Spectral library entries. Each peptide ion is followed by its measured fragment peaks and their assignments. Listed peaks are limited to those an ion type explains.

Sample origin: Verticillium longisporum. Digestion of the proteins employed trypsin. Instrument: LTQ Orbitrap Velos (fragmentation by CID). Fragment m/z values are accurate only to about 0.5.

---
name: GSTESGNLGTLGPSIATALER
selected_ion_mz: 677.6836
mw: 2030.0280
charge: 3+
data:
  304.21: 22.88  # y(2)
  417.39: 31.86  # y(3)
  488.34: 57.16  # y(4)
  491.27: 17.39  # a(6)
  498.83: 16.19  # y(10)-H2O²⁺
  507.88: 45.60  # y(10)²⁺
  589.63: 100.00  # y(5)
  643.56: 85.36  # y(13)²⁺
  721.80: 97.37  # b(16)²⁺
  729.42: 27.20  # b(8)-NH3
  772.45: 54.66  # b(17)²⁺
  785.54: 37.67  # y(16)²⁺ or b(9)-H2O
  798.95: 34.65  # b(18)-H2O²⁺
  828.98: 51.93  # y(17)²⁺
  855.52: 33.01  # b(19)-H2O²⁺
  864.61: 18.16  # b(19)²⁺
  1014.65: 24.74  # y(10)
  1074.57: 24.81  # b(12)
Assignment confidence: 99%